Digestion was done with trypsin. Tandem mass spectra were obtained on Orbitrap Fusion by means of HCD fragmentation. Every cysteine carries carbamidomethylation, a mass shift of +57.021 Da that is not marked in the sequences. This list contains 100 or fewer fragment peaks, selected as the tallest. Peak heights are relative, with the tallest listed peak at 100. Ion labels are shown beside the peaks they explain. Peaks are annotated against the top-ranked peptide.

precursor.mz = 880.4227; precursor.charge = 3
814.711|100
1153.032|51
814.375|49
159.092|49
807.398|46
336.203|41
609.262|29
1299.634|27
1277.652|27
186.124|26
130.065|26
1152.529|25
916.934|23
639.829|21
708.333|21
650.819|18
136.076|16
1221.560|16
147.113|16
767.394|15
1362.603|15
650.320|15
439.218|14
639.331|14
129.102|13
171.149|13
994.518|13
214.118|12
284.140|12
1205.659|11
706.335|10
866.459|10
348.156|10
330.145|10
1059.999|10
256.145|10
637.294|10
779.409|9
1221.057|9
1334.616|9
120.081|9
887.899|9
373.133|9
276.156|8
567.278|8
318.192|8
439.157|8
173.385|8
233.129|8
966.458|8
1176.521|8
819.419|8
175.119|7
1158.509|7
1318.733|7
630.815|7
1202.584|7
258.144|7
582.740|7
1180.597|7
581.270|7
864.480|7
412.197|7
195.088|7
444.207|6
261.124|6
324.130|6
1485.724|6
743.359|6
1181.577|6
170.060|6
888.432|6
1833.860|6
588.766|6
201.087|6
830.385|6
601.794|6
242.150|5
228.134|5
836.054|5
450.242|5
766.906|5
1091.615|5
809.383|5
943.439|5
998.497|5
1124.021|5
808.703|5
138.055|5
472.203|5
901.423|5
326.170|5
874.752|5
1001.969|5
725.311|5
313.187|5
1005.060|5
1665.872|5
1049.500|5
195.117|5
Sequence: no confident match
Neutral mass: 2638.246 Da